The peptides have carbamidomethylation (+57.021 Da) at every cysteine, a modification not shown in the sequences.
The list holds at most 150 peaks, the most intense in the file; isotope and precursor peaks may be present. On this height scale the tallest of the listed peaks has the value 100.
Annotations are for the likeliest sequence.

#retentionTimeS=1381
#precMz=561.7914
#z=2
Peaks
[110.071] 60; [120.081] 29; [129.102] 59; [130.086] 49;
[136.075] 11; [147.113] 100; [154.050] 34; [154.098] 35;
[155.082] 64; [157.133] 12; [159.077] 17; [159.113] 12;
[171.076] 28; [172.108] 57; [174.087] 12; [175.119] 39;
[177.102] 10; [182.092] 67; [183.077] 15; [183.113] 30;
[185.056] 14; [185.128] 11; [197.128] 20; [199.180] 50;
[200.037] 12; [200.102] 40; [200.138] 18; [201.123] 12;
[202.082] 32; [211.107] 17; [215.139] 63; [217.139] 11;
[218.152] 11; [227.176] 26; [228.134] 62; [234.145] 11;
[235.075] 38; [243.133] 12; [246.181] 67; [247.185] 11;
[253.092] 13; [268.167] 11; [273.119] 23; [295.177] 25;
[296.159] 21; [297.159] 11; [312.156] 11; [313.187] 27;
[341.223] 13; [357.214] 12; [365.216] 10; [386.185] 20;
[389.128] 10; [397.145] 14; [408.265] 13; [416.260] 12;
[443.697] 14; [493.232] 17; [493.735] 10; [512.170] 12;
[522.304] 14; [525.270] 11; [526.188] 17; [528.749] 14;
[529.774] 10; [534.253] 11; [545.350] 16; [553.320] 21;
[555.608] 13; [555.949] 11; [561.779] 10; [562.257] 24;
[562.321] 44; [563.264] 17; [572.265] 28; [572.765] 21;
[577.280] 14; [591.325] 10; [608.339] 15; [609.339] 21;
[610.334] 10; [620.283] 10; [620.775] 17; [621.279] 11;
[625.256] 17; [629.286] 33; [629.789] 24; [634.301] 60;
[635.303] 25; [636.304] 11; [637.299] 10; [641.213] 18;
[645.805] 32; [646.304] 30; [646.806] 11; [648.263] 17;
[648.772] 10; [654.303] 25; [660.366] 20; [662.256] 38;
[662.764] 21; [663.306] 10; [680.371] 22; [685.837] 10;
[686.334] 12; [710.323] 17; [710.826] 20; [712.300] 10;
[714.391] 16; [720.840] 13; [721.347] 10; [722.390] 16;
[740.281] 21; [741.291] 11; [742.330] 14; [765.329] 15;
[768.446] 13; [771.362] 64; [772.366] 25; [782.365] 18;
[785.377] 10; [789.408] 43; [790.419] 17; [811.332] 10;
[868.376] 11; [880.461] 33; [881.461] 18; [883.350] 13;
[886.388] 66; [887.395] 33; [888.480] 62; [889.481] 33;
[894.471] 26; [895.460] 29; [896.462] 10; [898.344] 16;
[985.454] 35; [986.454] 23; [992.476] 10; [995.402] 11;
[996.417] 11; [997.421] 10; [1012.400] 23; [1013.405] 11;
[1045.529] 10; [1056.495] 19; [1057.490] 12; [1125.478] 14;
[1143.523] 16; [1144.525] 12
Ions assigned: 147.113: y(1) +K, 218.152: y(2) +A, 365.216: y(3) +F, 608.339: y(6) +TAA, 722.390: y(7) +N, 880.461: y(9) +SA, 243.133: b(2) +EL, 129.102: y(1)-H2O, 130.086: y(1)-NH3, 200.138: y(2)-H2O, 201.123: y(2)-NH3, 296.159: y(6)-NH3++, 312.156: b(3)-H2O, 215.139: a(2), 120.081: immonium F, 881.461: y(9) 13C
Best hit: ELSANTAAFAK
Assignment confidence: 0.90
Competing matches: none in contention
Modifications: none
Elemental formula: C49H79N13O17
Calculated monoisotopic mass: 1121.5717 Da
Precursor mass error: -3.1 ppm
Backbone bonds with an ion: 6 of 10
Protein match: Sorting nexin-2 (SNX2, Q2TBW7)
Taxon: Bos taurus
Another precursor seems to contribute: QALLNSAVDHGSDEVK/3 at m/z 561.62, with 200.102: b(2), 246.181: y(2), 313.187: b(3), 577.280: y(5), 634.301: y(6), 771.362: y(7), 886.388: y(8), 985.454: y(9), 1056.495: y(10), 1143.523: y(11)

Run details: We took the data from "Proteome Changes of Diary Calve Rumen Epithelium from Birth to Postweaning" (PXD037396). Sample: Bos taurus. The sample: strain: Holstein; material: rumen epithelium. Cleavage enzyme: trypsin. Fragmentation was carried out by HCD, with Q Exactive HF as the instrument.